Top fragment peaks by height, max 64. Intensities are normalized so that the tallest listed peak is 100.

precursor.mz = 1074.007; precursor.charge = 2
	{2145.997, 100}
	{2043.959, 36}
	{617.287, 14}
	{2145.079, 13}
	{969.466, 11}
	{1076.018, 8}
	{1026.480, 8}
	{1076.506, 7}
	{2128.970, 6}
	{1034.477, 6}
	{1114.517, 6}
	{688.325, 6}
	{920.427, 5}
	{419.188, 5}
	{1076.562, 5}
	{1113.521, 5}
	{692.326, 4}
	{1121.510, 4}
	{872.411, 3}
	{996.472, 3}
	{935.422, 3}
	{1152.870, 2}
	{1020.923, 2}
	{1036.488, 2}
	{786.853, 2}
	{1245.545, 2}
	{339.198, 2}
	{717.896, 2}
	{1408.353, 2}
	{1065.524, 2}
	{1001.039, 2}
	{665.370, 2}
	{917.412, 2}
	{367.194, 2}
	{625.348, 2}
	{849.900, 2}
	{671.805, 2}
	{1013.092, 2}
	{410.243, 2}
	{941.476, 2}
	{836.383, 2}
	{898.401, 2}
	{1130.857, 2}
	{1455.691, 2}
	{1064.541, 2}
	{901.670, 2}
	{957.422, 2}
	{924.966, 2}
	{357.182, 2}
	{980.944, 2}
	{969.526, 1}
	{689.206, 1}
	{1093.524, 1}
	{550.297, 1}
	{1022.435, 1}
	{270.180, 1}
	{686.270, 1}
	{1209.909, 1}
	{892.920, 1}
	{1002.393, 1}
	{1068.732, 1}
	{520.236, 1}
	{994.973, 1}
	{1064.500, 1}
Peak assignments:
y3 +EDR: 419.19
y4 +T: 520.24
y5 +P: 617.29
y6 +A: 688.33
y8 +PS: 872.41
y9 +P: 969.47
y10 +G: 1026.48
y11 +S: 1113.52
y14 +DQV: 1455.69
y16 2+ +TD: 836.38
y17 2+ +L: 892.92
y19 2+ +FG: 994.97
b7: 692.33
b9 +DQ: 935.42
b10 +V: 1034.48
b11 +S: 1121.51
b9-H2O: 917.41
a11: 1093.52
y11 13C: 1114.52
Peptide: SAFGLTDDQVSGPPSAPTEDR - very high
Modifications: none
Calculated mass: 2145.9815 Da
Matched intensity: 25%
Bond coverage: 13 of 20
Protein's organism: Mus musculus
Cleavage: one end was not made by the enzyme
Order not fixed by the main ion series: S1-A2, F3-G4, T6-D7, D8-Q9, P14-S15, E19-R21

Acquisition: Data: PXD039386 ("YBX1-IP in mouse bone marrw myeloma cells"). The sample analysed here came from Mus musculus. Experimental condition: material: bone marrow myeloma cells; treatment: immunoprecipitation with anti-YBX1 antibody; extract: YBX1 immunoprecipitate, in-gel trypsin digest. Digested with trypsin. The measurements used Q Exactive HF as the mass spectrometer and CID for fragmentation.